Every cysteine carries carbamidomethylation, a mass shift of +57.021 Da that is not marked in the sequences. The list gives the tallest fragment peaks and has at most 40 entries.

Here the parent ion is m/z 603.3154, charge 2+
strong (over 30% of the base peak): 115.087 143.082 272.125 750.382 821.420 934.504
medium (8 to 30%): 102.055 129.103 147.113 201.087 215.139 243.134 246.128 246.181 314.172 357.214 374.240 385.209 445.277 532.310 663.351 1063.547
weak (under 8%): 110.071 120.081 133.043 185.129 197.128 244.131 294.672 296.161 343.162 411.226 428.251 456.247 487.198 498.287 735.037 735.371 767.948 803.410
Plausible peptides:
1) AAELASMSAGAVK (prob. 99%)
Modifications: none; Chemical formula: C50H88N14O18S; Error: +3.4 ppm; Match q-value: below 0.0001; Stretches of unproven order: G10-A11
Fragment ions:
102.055  imm(E)
115.087  a2
129.103  y1-H2O
143.082  b2
147.113  y1
185.129  LA internal
201.087  AE internal
215.139  EL-CO internal
243.134  EL internal
244.131  a3
246.181  y2
272.125  b3
296.161  AEL-H2O internal
314.172  AEL internal
357.214  y4-NH3
374.240  y4
385.209  b4
428.251  y5-NH3
445.277  y5
456.247  b5
532.310  y6
663.351  y7
750.382  y8
803.410  y9-H2O
821.420  y9
934.504  y10
1063.547  y11

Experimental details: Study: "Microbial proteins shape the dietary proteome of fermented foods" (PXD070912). The sample: material: tempeh; extract: SDS lysate, S-Trap tryptic peptides. Digestion of the proteins employed trypsin. Instrument = Orbitrap Exploris 480; fragmentation = HCD.